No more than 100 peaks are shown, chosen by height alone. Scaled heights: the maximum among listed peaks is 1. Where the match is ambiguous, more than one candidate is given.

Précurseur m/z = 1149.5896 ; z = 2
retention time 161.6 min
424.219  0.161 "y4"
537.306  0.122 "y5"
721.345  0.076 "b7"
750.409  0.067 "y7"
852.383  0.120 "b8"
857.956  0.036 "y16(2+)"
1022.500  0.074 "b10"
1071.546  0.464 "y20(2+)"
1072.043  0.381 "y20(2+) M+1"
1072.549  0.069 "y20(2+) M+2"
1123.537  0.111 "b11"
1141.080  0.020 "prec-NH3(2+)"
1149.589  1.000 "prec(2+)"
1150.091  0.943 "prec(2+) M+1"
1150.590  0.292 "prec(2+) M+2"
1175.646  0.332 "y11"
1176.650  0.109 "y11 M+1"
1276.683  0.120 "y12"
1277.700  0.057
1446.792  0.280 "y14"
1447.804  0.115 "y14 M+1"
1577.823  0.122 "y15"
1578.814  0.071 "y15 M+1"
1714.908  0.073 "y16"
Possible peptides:
  GVPVC(+57.02)AHMGLTPQTVNVLGGYK	90%
Modifications: carbamidomethylation on C5; Precursor error: -0.6 ppm; Explained intensity: 99%; Cleavages seen: 9 of 21; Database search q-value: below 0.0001

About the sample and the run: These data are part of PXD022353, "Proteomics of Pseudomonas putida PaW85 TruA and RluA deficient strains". This one is from Pseudomonas putida KT2440. Recorded for this sample: strain: PaW85 (KT2440 isogenic); material: whole cells; genotype: truA deletion; medium: M9 glucose + casamino acids; time: mid-log phase. Protein digestion was performed with trypsin. The mass spectrometer used for acquisition was LTQ Orbitrap XL.